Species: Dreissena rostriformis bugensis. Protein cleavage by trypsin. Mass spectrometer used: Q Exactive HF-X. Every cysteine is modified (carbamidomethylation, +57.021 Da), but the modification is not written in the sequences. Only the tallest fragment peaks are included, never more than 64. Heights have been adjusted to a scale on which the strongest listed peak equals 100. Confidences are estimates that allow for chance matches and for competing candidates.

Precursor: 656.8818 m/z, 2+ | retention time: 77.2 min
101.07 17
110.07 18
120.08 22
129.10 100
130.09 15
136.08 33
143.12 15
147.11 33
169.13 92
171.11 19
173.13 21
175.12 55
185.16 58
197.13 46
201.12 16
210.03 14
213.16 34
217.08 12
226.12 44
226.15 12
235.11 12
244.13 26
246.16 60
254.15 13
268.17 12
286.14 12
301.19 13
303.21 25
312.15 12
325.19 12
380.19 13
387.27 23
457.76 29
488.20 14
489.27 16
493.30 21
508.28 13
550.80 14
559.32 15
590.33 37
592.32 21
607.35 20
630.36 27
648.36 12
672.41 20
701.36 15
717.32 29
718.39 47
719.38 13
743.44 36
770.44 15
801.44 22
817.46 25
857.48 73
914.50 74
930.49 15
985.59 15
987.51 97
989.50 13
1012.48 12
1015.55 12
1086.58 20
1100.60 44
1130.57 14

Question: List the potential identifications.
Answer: VLDKNLQDLVR (99%)

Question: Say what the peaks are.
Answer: 857.48 -> y7, 185.16 -> a2, 175.12 -> y1, 1100.60 -> y9, 743.44 -> y6, 213.16 -> b2, 630.36 -> y5, 387.27 -> y3, 493.30 -> y8^2, 101.07 -> imm Q, 985.59 -> y8, 550.80 -> y9^2

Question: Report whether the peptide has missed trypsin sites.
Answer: 1, located after K4.